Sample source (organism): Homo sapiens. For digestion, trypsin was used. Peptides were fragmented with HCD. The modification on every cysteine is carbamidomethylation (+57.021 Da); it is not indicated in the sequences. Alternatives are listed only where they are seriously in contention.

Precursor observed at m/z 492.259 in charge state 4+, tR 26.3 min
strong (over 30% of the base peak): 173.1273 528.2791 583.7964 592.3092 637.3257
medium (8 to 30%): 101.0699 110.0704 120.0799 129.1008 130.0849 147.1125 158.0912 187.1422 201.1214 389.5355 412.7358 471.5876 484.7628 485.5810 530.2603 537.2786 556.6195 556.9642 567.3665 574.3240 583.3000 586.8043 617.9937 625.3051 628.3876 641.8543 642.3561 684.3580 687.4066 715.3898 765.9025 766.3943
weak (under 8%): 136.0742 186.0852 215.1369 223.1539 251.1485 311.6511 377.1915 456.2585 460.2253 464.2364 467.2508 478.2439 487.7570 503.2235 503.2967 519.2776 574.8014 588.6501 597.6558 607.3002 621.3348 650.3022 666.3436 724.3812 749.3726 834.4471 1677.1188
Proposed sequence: NAIHTFVQSGSHLAAREK, 99%
Source protein: Catalase (CAT, P04040); Precursor neutral mass: 1965.007 Da; Residues whose order the peaks leave open: A15-E17
Labelled peaks: imm Q 101.07, imm H 110.07, imm F 120.08, y1-18 129.10, y1-17 130.08, y1 147.11, a2 158.09, b2 186.09, int(IH-28) 223.15, int(IH) 251.15, y7^2 412.74, y8^2 456.26, y9^2 484.76, parent-18^4 487.76, y4 503.30, b5-18 519.28, y10^2 528.28, b5 537.28, y15^3 556.62, y5 574.32, y11-18^2 583.30, y11-17^2 583.80, y11^2 592.31, b17^3 607.30, y17^3 617.99, y12^2 641.85, y12^2 isotope 642.36, b6-18 666.34, b6 684.36, y6 687.41, y13^2 715.39, y14^2 765.90, b7-17 766.39, y15^2 834.45